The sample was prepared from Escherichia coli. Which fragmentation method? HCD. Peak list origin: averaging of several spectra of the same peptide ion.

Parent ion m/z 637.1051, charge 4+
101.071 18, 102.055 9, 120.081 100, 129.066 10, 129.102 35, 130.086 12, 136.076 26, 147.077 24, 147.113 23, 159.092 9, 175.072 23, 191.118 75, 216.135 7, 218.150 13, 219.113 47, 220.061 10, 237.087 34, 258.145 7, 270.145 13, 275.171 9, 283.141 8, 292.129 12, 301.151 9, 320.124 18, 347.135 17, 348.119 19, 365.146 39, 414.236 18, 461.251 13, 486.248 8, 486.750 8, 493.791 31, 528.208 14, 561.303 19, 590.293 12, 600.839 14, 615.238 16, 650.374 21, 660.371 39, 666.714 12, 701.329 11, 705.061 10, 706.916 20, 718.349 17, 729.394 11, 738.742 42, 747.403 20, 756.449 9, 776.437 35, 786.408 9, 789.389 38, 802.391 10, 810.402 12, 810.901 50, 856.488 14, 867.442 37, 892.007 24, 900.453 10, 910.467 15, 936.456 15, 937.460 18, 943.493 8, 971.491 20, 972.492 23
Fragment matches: 102.055 [Imm-E] | 120.081 [Imm-F] | 129.102 [y1-H2O] | 130.086 [y1-NH3] | 147.113 [y1] | 191.118 [a2] | 218.150 [y2] | 219.113 [b2] | 493.791 [y9 2+] | 600.839 [y11 2+] | 650.374 [y12 2+] | 666.714 [y19 3+] | 705.061 [y20 3+] | 706.916 [y13 2+] | 738.742 [y21 3+] | 756.449 [y14 2+] | 776.437 [y22 3+] | 856.488 [y16 2+] | 892.007 [y17 2+]
Potential peptides:
1. AFITDSKAAEVLVVDTRNGNILAK	high
Formula: C112H189N31O36 | Intensity explained: 41% | Source protein: Uncharacterized protein YncE (yncE, P76116) | Protein positions: 245-268 | Protein's organism: Escherichia coli